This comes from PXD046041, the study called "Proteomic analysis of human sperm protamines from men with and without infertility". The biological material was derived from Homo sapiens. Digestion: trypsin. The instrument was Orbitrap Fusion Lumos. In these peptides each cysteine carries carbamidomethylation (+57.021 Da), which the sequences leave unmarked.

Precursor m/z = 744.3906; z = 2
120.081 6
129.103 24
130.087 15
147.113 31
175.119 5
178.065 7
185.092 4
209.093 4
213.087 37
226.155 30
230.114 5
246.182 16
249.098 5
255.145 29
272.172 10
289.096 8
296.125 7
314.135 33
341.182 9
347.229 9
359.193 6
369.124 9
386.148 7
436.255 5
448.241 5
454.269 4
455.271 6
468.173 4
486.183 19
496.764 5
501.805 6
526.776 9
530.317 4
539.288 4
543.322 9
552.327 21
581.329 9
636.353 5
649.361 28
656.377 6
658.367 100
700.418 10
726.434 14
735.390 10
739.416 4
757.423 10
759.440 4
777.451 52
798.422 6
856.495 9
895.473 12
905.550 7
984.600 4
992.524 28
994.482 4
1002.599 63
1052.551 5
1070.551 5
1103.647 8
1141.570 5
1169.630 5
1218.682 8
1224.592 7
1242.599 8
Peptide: GDPDTPKPVSFTVK (0.99)
Molecular formula: C67H106N16O22
Calculated monoisotopic mass: 1486.7668 Da
Error: -0.1 ppm
Intensity explained: 69%
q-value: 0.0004
Organism: Homo sapiens
Neutral mass: 1486.767 Da
Peptide ends: one end was not made by the enzyme
Residues whose order the peaks leave open: G1-D2, P8-V9
Assigned peaks:
120.081 6 imm. F
129.103 24 y1-H2O+
130.087 15 y1-NH3+
147.113 31 y1+
175.119 5 ?
178.065 7 ?
185.092 4 internal-DP-CO
209.093 4 ?
213.087 37 internal-DP
226.155 30 internal-PK
230.114 5 ?
246.182 16 y2+
249.098 5 ?
255.145 29 ?
272.172 10 ?
289.096 8 ?
296.125 7 internal-PDT-H2O
314.135 33 internal-PDT
341.182 9 ?
347.229 9 y3+
359.193 6 ?
369.124 9 ?
386.148 7 ?
436.255 5 ?
448.241 5 ?
454.269 4 ?
455.271 6 ?
468.173 4 b5-H2O+
486.183 19 b5+
496.764 5 ?
501.805 6 y9++
526.776 9 ?
530.317 4 ?
539.288 4 ?
543.322 9 y10-H2O++
552.327 21 y10++
581.329 9 y5+
636.353 5 ?
649.361 28 y12-H2O++
656.377 6 internal-PKPVSF
658.367 100 y12++
700.418 10 ?
726.434 14 ?
735.390 10 precursor-H2O++
739.416 4 ?
757.423 10 ?
759.440 4 y7-H2O+
777.451 52 y7+
798.422 6 ?
856.495 9 ?
895.473 12 ?
905.550 7 y8+
984.600 4 ?
992.524 28 ?
994.482 4 b10+
1002.599 63 y9+
1052.551 5 ?
1070.551 5 ?
1103.647 8 y10+
1141.570 5 ?
1169.630 5 ?
1218.682 8 y11+
1224.592 7 b12-H2O+
1242.599 8 b12+